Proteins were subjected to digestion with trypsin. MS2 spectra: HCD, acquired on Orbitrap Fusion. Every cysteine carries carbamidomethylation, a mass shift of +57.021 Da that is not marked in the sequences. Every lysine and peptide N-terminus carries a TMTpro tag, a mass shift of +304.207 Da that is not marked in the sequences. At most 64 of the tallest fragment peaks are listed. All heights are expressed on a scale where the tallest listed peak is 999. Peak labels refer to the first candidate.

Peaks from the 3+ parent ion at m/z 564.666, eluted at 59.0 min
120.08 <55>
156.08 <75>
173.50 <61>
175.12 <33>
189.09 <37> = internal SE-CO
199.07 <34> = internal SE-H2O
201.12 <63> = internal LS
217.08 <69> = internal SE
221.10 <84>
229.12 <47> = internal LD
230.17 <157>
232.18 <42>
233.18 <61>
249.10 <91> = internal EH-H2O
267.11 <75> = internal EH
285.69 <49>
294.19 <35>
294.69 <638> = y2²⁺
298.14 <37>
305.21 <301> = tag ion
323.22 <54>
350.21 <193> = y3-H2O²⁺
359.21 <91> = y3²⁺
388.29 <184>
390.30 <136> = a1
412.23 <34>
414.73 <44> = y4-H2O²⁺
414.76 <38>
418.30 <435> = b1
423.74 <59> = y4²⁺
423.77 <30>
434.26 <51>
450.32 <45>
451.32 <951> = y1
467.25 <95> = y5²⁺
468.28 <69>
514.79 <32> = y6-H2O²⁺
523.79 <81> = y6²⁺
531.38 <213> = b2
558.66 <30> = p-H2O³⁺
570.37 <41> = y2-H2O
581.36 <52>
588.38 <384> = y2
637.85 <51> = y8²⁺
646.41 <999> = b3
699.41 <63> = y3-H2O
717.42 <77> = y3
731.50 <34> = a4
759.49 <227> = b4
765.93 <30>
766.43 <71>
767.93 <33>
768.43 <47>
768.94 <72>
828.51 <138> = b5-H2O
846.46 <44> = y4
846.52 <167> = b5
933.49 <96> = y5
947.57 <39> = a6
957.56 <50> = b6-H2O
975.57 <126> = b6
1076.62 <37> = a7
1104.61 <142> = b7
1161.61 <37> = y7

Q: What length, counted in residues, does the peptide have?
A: Length: 9 residues.

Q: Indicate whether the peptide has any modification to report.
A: No modification to report.

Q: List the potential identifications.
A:
1) LLDLSEEHK - confident

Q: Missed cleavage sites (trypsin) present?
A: No missed sites.

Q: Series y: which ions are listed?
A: y1, y2, y3, y4, y5, y6, y7 and y8.